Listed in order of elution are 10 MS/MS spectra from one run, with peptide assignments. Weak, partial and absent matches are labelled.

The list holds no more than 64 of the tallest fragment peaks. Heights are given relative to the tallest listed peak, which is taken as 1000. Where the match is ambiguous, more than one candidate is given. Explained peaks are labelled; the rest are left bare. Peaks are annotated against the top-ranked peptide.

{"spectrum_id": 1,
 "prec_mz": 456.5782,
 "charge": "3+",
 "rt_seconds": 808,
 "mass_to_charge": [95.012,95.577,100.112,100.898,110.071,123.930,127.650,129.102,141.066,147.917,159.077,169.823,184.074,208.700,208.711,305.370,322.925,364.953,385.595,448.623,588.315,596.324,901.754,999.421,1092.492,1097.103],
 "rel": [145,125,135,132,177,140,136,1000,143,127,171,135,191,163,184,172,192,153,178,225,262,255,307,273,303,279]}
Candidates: not identified
Neutral mass: 1366.713 Da

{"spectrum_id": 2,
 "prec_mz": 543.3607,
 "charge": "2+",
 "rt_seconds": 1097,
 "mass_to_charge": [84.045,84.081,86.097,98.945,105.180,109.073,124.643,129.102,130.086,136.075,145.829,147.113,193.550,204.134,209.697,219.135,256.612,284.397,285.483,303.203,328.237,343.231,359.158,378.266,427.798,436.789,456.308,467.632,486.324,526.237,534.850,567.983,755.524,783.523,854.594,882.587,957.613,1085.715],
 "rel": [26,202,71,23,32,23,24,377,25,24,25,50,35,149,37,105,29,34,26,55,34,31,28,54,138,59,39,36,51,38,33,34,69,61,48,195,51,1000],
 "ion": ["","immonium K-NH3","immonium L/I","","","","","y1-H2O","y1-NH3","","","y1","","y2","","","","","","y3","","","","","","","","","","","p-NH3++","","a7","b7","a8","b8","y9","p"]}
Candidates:
* KRKSVLAVGK (very likely, 85%)
* something unlisted (long shot, 15%)
Precursor error: -1.1 ppm; Taxon: Homo sapiens; Neutral mass: 1084.707 Da; Residues whose order the peaks leave open: R2-A7

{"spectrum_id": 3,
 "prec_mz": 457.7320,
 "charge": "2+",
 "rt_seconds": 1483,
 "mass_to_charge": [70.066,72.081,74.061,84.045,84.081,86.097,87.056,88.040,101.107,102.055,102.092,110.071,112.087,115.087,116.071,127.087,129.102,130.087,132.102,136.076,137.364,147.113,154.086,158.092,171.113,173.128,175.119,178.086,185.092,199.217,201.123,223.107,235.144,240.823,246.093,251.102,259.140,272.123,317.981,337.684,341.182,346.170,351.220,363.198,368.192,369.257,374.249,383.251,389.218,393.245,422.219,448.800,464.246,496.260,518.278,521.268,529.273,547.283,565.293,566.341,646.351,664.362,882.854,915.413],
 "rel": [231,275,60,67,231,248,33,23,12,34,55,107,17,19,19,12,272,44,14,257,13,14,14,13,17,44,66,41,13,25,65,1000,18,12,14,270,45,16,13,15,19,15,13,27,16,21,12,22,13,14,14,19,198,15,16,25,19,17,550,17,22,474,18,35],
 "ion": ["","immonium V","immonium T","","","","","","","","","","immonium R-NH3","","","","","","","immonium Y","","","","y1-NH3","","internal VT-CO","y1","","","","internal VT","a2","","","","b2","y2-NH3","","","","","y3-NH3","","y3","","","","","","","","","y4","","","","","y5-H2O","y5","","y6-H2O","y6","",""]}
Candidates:
* SYVTTSTR (very likely, 95%)
Precursor error: -1.2 ppm; Taxon: Homo sapiens; Neutral mass: 913.449 Da; Residues whose order the peaks leave open: S1-Y2, S6-T7

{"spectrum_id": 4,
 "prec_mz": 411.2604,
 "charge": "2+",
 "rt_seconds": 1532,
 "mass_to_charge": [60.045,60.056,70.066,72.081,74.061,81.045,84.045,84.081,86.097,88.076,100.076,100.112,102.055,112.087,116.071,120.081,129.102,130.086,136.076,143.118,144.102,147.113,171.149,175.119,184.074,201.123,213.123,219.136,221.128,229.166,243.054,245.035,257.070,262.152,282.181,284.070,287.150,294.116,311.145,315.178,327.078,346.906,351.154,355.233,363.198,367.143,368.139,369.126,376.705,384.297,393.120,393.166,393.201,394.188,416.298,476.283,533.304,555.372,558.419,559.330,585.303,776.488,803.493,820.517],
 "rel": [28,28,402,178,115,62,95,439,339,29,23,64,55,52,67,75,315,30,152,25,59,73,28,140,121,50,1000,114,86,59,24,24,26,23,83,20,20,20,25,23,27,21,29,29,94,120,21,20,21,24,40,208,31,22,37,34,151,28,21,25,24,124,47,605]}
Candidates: no confident match
Neutral mass: 820.506 Da

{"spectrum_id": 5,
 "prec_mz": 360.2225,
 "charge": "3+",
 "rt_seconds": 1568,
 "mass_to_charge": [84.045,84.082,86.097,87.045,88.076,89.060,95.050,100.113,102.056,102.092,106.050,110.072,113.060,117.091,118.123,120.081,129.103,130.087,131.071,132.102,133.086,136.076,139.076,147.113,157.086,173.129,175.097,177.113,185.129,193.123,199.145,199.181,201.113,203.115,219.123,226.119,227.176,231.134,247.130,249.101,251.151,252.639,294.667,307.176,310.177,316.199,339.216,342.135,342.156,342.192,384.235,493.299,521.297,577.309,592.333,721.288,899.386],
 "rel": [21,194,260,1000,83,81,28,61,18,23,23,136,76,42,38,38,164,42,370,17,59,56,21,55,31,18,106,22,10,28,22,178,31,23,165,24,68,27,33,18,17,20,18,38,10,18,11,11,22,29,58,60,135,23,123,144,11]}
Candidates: unknown
Neutral mass: 1077.646 Da

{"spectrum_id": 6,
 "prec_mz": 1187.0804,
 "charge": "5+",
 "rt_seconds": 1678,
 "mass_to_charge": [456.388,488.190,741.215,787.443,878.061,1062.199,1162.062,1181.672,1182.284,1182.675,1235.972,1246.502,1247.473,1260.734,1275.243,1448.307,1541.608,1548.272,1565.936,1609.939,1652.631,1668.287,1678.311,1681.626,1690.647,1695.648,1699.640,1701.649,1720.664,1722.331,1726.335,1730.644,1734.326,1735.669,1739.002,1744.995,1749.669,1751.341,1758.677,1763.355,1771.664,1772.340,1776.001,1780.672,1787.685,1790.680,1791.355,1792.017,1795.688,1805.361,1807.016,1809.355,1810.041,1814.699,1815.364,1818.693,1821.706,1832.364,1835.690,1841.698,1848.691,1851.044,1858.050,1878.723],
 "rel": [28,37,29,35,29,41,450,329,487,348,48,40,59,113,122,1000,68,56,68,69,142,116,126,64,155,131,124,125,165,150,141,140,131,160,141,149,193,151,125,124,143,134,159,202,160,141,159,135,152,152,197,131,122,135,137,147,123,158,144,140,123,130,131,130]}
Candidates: none found
Neutral mass: 5930.366 Da

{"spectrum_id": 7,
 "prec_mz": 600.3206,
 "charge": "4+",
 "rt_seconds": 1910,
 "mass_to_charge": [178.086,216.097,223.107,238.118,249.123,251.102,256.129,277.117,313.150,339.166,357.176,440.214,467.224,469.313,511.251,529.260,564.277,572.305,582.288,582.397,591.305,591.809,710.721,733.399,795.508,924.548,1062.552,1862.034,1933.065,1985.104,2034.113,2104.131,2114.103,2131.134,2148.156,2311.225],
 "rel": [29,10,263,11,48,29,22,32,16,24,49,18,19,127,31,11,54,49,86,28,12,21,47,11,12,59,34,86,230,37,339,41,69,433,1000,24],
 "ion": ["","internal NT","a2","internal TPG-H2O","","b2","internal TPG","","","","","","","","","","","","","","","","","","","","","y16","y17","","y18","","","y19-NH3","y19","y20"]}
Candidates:
* SYNTASNKTRLSRTPGNRIVY (very likely, 90%)
Precursor error: +0.8 ppm; Taxon: Homo sapiens; Neutral mass: 2397.253 Da; Residues whose order the peaks leave open: S6-Y21

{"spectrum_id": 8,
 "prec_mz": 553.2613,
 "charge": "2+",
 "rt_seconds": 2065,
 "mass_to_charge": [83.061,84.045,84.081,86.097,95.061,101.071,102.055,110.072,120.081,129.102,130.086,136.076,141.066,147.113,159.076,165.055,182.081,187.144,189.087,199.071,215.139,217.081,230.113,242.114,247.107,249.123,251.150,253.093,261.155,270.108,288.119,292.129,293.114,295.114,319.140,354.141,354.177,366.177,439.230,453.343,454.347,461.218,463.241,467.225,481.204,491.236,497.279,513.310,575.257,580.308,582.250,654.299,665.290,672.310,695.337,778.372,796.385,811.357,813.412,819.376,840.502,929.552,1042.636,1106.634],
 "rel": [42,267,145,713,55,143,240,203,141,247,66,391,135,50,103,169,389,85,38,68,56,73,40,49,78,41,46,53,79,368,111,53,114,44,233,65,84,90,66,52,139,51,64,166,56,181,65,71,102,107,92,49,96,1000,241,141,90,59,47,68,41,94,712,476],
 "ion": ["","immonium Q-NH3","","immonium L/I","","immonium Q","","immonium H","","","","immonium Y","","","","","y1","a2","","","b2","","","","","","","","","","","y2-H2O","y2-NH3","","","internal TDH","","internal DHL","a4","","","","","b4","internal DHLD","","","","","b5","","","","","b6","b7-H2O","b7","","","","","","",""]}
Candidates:
* ITDHLDTQY (near certain, 98%)
Precursor error: -0.6 ppm; Taxon: Homo sapiens; Neutral mass: 1104.508 Da; Residues whose order the peaks leave open: I1-T2, D3-H4
Further peaks fit a co-eluting peptide: ASEFPGAQHY, 2+, precursor 553.75. Ions: b2 159.076, b3 288.119, y2 319.140, y5 575.257, y6 672.310, y7 819.376

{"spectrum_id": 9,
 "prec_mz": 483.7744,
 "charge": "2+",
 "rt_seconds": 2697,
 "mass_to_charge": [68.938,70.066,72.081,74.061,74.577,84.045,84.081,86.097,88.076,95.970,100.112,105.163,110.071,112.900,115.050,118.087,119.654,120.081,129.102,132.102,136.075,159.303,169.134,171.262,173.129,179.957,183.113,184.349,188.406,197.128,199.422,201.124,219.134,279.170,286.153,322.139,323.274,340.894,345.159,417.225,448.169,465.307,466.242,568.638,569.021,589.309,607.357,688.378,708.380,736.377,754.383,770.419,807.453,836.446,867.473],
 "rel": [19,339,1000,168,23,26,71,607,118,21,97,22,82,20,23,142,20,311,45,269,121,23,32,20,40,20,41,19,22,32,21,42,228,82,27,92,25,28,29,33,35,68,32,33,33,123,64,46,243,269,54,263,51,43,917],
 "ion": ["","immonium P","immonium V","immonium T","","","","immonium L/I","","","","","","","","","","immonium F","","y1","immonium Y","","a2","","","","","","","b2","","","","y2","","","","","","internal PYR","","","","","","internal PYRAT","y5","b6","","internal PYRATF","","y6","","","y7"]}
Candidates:
* VPYRATFI (very likely, 85%)
* something unlisted (long shot, 15%)
Precursor error: +0.8 ppm; Taxon: Homo sapiens; Neutral mass: 965.534 Da; Residues whose order the peaks leave open: R4-T6

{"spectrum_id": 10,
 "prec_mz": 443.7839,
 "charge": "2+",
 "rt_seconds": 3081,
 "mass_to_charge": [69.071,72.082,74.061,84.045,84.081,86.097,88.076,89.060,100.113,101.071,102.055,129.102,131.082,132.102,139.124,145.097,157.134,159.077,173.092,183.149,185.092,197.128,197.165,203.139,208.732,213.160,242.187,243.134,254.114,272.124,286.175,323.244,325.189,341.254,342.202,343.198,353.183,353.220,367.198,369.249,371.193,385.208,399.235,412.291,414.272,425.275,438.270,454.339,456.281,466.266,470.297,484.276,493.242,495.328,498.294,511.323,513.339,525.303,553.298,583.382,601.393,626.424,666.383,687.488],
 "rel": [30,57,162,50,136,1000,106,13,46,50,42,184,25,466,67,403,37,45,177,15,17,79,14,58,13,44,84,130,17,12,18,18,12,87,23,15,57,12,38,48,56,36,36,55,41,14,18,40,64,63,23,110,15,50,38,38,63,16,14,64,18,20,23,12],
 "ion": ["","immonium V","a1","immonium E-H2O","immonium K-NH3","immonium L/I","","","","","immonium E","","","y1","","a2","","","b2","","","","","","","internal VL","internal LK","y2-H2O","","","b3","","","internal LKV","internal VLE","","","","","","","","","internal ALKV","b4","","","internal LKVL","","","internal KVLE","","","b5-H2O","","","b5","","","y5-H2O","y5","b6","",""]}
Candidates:
* TALKVLEI (very likely, 90%)
Precursor error: -0.3 ppm; Taxon: Homo sapiens; Neutral mass: 885.553 Da; Residues whose order the peaks leave open: T1-A2

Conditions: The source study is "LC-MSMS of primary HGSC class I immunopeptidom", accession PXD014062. The specimen is from Homo sapiens. Survey of the MHC class I immunopeptidome of primary high-grade serous ovarian cancer tumors to find tumor-specific antigens, including those from non-exonic and aberrantly expressed sequences. Each tumor was analysed separately, with some tumors injected twice; there are no treatment or control groups. Conditions of this sample: material: ovarian tumor tissue; clinical group: high-grade serous ovarian carcinoma; extract: MHC class I immunoprecipitated peptides (W6/32). The analysis was done without digesting the sample with a protease. Spectrometer: Q Exactive HF.